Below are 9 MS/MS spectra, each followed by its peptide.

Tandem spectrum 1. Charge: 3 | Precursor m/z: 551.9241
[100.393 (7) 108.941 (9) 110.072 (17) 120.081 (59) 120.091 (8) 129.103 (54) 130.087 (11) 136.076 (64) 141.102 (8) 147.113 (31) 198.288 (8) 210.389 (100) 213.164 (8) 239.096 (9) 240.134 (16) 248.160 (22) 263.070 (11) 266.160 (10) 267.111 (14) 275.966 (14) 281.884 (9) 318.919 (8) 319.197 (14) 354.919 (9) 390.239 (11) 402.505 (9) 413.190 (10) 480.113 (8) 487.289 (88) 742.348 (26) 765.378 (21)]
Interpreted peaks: 147.113 = y1 +K, 248.160 = y2 +T, 319.197 = y3 +A, 390.239 = y4 +A, 487.289 = y5 +P, 765.378 = y7 +DY, 266.160 = b2 +KH, 742.348 = b6, 129.103 = y1-H2O, 130.087 = y1-NH3, 240.134 = int(PAA), 263.070 = int(M[Oxidation]D), 267.111 = int(HE), 110.072 = imm H, 120.081 = imm F, 136.076 = imm Y
Best hit: KHEAEFM[Oxidation]DYPAATK
Assignment confidence: 0.99
Alternative assignments: -
Mods: oxidation on M7
Explained intensity: 67%

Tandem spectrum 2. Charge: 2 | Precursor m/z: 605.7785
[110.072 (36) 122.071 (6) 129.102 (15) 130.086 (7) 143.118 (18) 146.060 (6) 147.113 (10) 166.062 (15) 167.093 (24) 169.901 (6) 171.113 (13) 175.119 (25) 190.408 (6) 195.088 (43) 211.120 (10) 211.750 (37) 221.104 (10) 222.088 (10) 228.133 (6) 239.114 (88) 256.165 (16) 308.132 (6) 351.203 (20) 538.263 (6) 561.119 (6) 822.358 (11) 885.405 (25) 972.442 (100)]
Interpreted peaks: 175.119 = y1 +R, 538.263 = y4 +YAE, 885.405 = y7 +FAE, 972.442 = y8 +S, 239.114 = b2 +TH, 221.104 = b2-H2O, 308.132 = b3-H2O, 211.120 = a2, 110.072 = imm H
Best hit: THSFAEYAER
Assignment confidence: 0.90
Alternative assignments: -
Mods: none
Explained intensity: 53%

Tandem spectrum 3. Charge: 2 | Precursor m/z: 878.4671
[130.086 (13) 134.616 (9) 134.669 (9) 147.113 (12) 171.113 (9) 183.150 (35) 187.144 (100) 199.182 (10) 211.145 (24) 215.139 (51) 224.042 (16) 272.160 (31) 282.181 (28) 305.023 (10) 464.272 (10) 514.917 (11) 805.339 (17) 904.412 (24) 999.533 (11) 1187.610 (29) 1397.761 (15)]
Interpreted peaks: 147.113 = y1 +K, 805.339 = y6, 904.412 = y7 +V, 1187.610 = y10 +ALV, 1397.761 = y12 +PI, 215.139 = b2 +TL, 272.160 = b3 +G, 130.086 = y1-NH3, 187.144 = a2, 171.113 = int(LG), 183.150 = int(PI-CO), 211.145 = int(PI), 282.181 = int(PIA)
Best hit: TLGSPIALVVENNDWK
Assignment confidence: 0.90
Alternative assignments: -
Mods: none
Explained intensity: 82%

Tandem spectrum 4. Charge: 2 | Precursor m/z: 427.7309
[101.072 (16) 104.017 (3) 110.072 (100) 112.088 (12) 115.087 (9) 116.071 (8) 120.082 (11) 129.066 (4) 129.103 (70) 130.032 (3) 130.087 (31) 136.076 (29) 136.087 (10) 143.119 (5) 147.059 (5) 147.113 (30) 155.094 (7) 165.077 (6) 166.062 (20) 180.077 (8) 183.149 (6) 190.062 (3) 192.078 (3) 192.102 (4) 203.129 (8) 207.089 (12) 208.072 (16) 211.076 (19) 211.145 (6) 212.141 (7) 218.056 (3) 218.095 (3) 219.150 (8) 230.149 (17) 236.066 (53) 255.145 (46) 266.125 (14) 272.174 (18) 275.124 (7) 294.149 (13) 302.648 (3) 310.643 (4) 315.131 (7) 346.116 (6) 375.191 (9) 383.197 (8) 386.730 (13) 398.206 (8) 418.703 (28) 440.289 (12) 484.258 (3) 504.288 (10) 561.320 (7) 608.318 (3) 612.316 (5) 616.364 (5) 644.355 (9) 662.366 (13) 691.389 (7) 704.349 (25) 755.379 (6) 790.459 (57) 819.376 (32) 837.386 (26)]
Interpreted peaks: 147.113 = y1 +K, 294.149 = y2 +M[Oxidation], 608.318 = y5 +RGT, 755.379 = y6 +F, 561.320 = b5, 129.103 = y1-H2O, 130.087 = y1-NH3, 230.149 = y2-CH4SO, 691.389 = y6-CH4SO, 644.355 = b6-CH4SO, 219.150 = a2, 112.088 = imm R-NH3, 120.082 = imm F
Best hit: VFRGTM[Oxidation]K
Assignment confidence: 0.90
Alternative assignments: -
Mods: oxidation on M6
Explained intensity: 23%

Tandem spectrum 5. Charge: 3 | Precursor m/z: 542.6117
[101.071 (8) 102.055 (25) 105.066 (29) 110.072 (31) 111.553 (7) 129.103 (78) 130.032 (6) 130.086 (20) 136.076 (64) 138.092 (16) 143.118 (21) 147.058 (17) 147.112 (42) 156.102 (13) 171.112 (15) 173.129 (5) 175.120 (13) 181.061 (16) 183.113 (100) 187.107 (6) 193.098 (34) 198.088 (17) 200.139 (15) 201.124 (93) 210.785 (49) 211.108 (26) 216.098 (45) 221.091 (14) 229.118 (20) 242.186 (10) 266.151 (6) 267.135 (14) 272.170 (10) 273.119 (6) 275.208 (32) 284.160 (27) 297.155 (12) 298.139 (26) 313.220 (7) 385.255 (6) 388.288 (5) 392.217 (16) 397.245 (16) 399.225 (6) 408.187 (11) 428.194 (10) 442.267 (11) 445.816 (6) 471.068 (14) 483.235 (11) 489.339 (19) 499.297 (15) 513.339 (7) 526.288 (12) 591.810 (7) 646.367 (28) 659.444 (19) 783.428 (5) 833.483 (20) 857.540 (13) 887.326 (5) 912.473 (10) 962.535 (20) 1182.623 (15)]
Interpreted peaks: 147.112 = y1 +K, 275.208 = y2 +K, 388.288 = y3 +I, 489.339 = y4 +T, 659.444 = y6 +GI, 833.483 = y7 +C[+71.0371], 962.535 = y8 +E, 1182.623 = y10 +GY, 591.810 = y10²⁺, 229.118 = b2 +EV, 129.103 = y1-H2O, 130.086 = y1-NH3, 211.108 = b2-H2O, 298.139 = b3-H2O, 102.055 = a1, 201.124 = a2, 273.119 = int(SQG), 101.071 = imm Q, 136.076 = imm Y
Best hit: EVSQGYEC[+71.0371]GITIKK
Assignment confidence: 0.90
Alternative assignments: -

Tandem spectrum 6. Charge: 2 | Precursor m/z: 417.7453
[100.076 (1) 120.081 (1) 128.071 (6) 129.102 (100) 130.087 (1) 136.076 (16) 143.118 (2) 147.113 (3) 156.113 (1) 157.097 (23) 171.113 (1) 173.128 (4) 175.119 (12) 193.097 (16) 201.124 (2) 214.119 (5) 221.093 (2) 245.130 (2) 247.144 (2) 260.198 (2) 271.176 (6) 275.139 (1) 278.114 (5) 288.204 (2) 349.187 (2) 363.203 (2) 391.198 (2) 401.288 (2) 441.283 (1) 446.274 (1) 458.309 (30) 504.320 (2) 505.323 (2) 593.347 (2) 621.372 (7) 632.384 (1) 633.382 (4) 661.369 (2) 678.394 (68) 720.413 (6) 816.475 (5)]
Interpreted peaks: 175.119 = y1 +R, 288.204 = y2 +L, 401.288 = y3 +I, 458.309 = y4 +G, 621.372 = y5 +Y, 678.394 = y6 +G, 157.097 = b2 +GV, 214.119 = b3 +G, 271.176 = y2-NH3, 441.283 = y4-NH3, 661.369 = y6-NH3, 129.102 = a2, 143.118 = int(GI-CO), 171.113 = int(GI), 193.097 = int(GY-CO), 221.093 = int(GY), 278.114 = int(GYG), 391.198 = int(GYGI), 136.076 = imm Y
Best hit: GVGYGILR
Assignment confidence: 0.99
Alternative assignments: -
Mods: none
Explained intensity: 85%

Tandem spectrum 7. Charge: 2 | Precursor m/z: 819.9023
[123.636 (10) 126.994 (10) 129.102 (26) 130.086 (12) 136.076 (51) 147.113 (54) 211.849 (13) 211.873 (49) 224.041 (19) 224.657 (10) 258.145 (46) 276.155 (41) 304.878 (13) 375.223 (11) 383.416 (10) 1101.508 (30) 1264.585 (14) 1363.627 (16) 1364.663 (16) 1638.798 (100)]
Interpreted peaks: 147.113 = y1 +K, 276.155 = y2 +E, 375.223 = y3 +V, 1101.508 = b10, 1264.585 = b11 +Y, 1363.627 = b12 +V, 129.102 = y1-H2O, 130.086 = y1-NH3, 258.145 = y2-H2O, 1638.798 = precursor, 136.076 = imm Y
Best hit: VEDRDTVGTQYVEK
Assignment confidence: 0.90
Alternative assignments: -
Mods: none
Explained intensity: 73%

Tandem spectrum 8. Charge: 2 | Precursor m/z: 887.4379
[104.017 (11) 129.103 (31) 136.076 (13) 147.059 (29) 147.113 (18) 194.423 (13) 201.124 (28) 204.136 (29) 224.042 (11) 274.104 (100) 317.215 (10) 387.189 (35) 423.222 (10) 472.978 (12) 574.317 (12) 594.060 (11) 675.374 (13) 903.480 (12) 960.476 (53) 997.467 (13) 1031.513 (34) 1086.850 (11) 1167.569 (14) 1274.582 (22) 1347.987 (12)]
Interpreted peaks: 147.113 = y1 +K, 204.136 = y2 +G, 317.215 = y3 +L, 574.317 = y6 +AGE, 675.374 = y7 +T, 960.476 = y10 +GPM, 1031.513 = y11 +A, 1274.582 = y13 +NE, 274.104 = b3 +SAD, 387.189 = b4 +I, 129.103 = y1-H2O
Best hit: SADILNEAGPMTAGELGK
Assignment confidence: 0.99
Alternative assignments: -
Mods: none
Explained intensity: 64%

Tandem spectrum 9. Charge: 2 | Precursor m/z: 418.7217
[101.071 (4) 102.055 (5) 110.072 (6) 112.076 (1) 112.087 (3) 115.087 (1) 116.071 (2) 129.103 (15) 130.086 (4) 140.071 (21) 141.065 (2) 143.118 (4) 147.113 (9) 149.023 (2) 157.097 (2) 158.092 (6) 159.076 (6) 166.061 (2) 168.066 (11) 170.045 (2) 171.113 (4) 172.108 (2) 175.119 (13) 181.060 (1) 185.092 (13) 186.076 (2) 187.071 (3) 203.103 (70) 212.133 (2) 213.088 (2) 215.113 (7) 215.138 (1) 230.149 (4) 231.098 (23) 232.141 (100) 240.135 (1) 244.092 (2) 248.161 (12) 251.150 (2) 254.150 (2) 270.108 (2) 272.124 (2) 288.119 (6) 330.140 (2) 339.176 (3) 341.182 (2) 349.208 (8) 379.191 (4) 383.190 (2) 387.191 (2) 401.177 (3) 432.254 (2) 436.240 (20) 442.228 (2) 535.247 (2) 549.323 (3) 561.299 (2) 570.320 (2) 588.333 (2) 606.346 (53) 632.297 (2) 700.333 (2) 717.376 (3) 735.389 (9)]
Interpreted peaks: 147.113 = y1 +K, 248.161 = y2 +T, 349.208 = y3 +T, 436.240 = y4 +S, 549.323 = y5 +I, 606.346 = y6 +G, 735.389 = y7 +E, 231.098 = b2 +TE, 288.119 = b3 +G, 129.103 = y1-H2O, 130.086 = y1-NH3, 230.149 = y2-H2O, 588.333 = y6-H2O, 717.376 = y7-H2O, 213.088 = b2-H2O, 270.108 = b3-H2O, 383.190 = b4-H2O, 203.103 = a2, 143.118 = int(GI-CO), 159.076 = int(EG-CO), 171.113 = int(GI), 187.071 = int(EG), 102.055 = imm E
Best hit: TEGISTTK
Assignment confidence: 0.99
Alternative assignments: -
Mods: none
Explained intensity: 52%

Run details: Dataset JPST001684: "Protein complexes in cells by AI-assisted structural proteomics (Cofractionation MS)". The sample derives from Bacillus subtilis subsp. subtilis str. 168. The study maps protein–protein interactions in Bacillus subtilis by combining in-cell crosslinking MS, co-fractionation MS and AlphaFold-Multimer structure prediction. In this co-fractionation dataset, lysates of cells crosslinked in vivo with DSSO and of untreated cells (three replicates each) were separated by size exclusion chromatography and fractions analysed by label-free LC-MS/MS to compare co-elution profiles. Cleaved with trypsin. Measurements were performed with Q Exactive as the instrument.